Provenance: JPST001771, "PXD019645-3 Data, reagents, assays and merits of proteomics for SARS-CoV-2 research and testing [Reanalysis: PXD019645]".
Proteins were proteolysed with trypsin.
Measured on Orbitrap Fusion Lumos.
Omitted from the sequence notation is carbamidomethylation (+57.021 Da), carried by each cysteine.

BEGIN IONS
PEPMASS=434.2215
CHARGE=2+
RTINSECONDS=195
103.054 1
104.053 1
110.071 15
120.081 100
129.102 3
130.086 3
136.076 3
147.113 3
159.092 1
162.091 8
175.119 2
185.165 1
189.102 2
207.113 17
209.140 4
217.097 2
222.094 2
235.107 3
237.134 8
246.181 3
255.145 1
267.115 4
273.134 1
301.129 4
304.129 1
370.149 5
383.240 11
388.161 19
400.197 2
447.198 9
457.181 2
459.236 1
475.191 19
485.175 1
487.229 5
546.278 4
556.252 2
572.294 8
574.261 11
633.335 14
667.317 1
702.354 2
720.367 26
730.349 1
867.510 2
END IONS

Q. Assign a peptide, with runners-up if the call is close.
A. FSSYHVK - firm, 98%

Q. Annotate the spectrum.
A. {"110.071": "immonium H", "120.081": "immonium F", "129.102": "y1-H2O", "130.086": "y1-NH3", "136.076": "immonium Y", "147.113": "y1", "207.113": "a2", "209.140": "int HV-CO", "217.097": "b2-H2O", "235.107": "b2", "237.134": "int HV", "246.181": "y2", "273.134": "int YH-CO", "301.129": "int YH", "304.129": "b3-H2O", "370.149": "int SYH-H2O", "383.240": "y3", "388.161": "int SYH", "400.197": "int YHV", "475.191": "int SSYH", "487.229": "int SYHV", "633.335": "y5", "702.354": "y6-H2O", "720.367": "y6"}